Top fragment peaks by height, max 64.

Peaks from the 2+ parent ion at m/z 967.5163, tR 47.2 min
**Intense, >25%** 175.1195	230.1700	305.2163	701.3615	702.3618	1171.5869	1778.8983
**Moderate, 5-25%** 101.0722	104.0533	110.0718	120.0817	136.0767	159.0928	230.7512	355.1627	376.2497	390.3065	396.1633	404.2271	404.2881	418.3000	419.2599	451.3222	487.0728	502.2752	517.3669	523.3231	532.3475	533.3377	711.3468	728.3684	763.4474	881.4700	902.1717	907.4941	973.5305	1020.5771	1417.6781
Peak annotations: 175.1195 [y1 +R]; 502.2752 [y4 +QAQ]; 728.3684 [y6 +PE]; 1171.5869 [y10]; 1417.6781 [y12 +MD]; 418.3000 [b1 +(tmtpro)-I]; 517.3669 [b2 +V]; 763.4474 [b4 +MD]; 907.4941 [b6 +SG]; 1020.5771 [b7 +I]; 711.3468 [y6-NH3]; 390.3065 [a1]; 355.1627 [int. PEQ]; 101.0722 [imm Q]; 104.0533 [imm M]; 159.0928 [imm W]; 305.2163 [whole tag]
Putative peptide: (tmtpro)-IVMDSGIWPEQAQR
Certainty: 99%
Formula: C79[13C]7H137N21[15N]2O25S; Calculated monoisotopic mass: 1933.0052 Da; Precursor mass error: +6.6 ppm; Source protein: Glutamate receptor ionotropic, NMDA 3A (Grin3a, A2AIR5); Location: 489-502; Species: Mus musculus; Observed mass: 1933.018 Da; Order taken from the database: M3-D4, S5-G6, P9-E10, Q11-Q13

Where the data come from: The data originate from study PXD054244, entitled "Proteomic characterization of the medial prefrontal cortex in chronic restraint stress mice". Sample organism: Mus musculus. Conditions of this sample: material: medial prefrontal cortex. Digestion enzyme: trypsin. Spectrometer: Orbitrap Fusion Lumos.